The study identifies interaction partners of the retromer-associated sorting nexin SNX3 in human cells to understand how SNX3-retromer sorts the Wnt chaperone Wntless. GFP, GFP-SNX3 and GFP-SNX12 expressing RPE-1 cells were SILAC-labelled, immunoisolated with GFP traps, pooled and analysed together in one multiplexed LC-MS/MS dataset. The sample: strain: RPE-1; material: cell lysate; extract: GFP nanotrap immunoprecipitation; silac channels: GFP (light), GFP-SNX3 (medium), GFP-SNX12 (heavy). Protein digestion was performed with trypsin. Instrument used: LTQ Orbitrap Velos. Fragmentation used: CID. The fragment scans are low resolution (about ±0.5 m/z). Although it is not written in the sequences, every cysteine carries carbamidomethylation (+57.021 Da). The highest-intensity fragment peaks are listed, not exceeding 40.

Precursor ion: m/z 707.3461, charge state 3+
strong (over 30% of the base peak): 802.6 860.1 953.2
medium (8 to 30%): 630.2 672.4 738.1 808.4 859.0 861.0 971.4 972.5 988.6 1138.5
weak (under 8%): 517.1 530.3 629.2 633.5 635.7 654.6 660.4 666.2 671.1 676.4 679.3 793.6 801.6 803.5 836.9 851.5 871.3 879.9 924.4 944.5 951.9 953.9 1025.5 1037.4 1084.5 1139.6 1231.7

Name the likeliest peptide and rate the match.
SGAWDESGVFIYTTSNHIK[Label:13C(6)15N(2)] (confidence 0.99)

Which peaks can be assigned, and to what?
808.4: y_7; 971.4: y_8; 1084.5: y_9; 1231.7: y_10; 738.1: y_13++; 802.6: y_14++; 860.1: y_15++; 953.2: y_16++; 988.6: y_17++; 517.1: b_5; 801.6: b_15++; 672.4: y_18-H2O+++; 871.3: b_9-H2O; 972.5: y_8 13C

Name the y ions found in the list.
y7, y8, y9, y10, y13, y14, y15, y16 and y17.

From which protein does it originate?
Coatomer subunit alpha (COPA, P53621), residues 532 to 550.

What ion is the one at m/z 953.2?
m/z 953.2, ion y_16++, the last 16 residues (WDESGVFIYTTSNHIK), charge 2+.

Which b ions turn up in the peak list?
b5 and b15.